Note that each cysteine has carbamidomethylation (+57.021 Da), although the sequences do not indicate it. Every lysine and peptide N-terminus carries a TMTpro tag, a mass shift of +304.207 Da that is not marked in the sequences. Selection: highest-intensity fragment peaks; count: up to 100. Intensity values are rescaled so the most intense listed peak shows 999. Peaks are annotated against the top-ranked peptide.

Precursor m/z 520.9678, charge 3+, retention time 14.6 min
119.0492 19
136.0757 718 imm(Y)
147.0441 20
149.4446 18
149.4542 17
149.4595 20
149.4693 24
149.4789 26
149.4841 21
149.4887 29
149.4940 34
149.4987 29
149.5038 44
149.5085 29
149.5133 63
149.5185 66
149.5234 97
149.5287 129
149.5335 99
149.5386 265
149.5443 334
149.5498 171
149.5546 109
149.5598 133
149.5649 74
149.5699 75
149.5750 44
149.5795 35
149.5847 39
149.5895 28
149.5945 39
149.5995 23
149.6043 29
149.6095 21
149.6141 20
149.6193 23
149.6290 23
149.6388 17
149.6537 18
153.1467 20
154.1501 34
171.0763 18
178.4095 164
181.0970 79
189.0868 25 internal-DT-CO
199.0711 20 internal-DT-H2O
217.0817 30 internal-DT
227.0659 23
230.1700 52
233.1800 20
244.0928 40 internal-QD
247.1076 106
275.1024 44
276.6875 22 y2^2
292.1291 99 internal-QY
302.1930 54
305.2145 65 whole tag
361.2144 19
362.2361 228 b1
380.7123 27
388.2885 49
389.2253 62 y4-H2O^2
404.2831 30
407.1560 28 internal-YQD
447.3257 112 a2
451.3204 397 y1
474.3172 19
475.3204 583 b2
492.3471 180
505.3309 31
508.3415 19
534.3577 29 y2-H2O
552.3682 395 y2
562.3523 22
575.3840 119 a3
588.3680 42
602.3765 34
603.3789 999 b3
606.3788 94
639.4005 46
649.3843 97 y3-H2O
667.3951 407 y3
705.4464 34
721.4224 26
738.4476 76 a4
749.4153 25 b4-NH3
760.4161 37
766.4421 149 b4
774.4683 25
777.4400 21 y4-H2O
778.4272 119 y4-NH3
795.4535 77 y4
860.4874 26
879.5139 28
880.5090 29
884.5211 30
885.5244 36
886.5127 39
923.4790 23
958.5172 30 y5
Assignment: GLQYQDTK
Certainty: secure, 99%
Chemical formula: C57[13C]14H115N13[15N]4O21
Precursor error: +0.7 ppm
Share of listed intensity explained: 56%
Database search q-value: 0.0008
Residues whose order the peaks leave open: none

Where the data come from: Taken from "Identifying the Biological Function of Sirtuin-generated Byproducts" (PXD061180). This one is from Homo sapiens. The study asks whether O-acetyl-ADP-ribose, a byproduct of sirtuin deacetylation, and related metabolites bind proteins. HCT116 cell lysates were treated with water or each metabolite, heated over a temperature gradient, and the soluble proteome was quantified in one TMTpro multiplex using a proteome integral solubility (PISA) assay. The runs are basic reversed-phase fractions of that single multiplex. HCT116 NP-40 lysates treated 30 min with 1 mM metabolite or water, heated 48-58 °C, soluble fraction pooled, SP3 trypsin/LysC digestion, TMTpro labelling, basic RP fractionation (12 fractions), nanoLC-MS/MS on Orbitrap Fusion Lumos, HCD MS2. Recorded for this sample: strain: HCT116; material: cell lysate; extract: soluble fraction after 48-58 °C heat gradient; multiplexed treatments: water control, O-acetyl-ADP-ribose, ADP-ribose, nicotinamide, NAD, AMP (1 mM each). Proteolysis was carried out with trypsin. These are HCD spectra acquired on Orbitrap Fusion Lumos.